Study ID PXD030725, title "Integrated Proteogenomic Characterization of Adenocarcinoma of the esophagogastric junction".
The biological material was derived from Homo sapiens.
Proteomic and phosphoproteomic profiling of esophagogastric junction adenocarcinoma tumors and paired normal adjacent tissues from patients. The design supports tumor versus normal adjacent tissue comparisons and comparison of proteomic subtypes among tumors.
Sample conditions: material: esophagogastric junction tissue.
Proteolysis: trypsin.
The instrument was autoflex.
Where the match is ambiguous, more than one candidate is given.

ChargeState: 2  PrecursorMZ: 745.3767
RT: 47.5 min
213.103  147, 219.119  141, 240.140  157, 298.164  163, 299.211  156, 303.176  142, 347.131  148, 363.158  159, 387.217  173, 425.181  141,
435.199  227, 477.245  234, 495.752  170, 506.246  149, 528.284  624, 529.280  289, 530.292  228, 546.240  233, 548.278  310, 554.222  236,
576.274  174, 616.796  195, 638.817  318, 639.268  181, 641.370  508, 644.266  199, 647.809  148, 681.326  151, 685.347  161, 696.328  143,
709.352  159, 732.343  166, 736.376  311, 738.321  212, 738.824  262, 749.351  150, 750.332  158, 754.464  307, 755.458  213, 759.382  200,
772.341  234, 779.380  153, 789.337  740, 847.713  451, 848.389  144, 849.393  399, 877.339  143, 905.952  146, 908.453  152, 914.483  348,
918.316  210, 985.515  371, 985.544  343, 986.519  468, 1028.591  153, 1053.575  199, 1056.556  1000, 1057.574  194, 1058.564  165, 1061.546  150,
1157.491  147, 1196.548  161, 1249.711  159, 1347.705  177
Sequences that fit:
  AAAGYAAC(+57.02)LLPGAGAR - 99%
Molecular formula: C64H104N20O19S; Monoisotopic mass: 1488.7507 Da; Intensity explained: 31%; Bonds covered: 8 of 15; Protein's organism: Homo sapiens; Order not shown by the fragments: G4-Y5, P11-A13, G14-R16
Annotation: 1056.56 -> y(11); 528.28 -> y(6); 641.37 -> y(7); 849.39 -> b(9); 985.52 -> y(10); 914.48 -> y(9); 638.82 -> y(13)^2+; 736.38 -> precursor-H2O^2+; 548.28 -> a(7); 754.46 -> y(8); 576.27 -> b(7); 303.18 -> y(3)